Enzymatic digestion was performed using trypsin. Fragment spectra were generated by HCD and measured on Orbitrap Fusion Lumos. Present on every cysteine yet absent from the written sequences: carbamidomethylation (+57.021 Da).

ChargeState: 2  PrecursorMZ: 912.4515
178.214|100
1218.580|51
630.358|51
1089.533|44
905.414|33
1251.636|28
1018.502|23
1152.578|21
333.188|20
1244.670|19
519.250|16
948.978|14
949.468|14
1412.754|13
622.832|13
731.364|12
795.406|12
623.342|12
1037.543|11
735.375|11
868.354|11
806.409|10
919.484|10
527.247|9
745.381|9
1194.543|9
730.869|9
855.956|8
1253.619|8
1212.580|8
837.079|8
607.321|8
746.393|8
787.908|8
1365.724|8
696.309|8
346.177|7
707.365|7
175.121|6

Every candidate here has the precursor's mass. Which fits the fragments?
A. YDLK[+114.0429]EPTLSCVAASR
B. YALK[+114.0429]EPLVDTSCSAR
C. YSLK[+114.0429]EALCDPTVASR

Choose C, YSLK[+114.0429]EALCDPTVASR. b and y ions matched to peaks: 2 for A, 5 for B and 13 for C.

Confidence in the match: very high
Marked peaks:
y(1): 175.121
y(3): 333.188
b(3)-H2O: 346.177
y(6): 630.358
y(12) 2+: 730.869
b(5): 735.375
y(7): 745.381
b(6): 806.409
y(8): 905.414
b(7): 919.484
y(9): 1018.502
y(10): 1089.533
b(9): 1194.543
y(11): 1218.580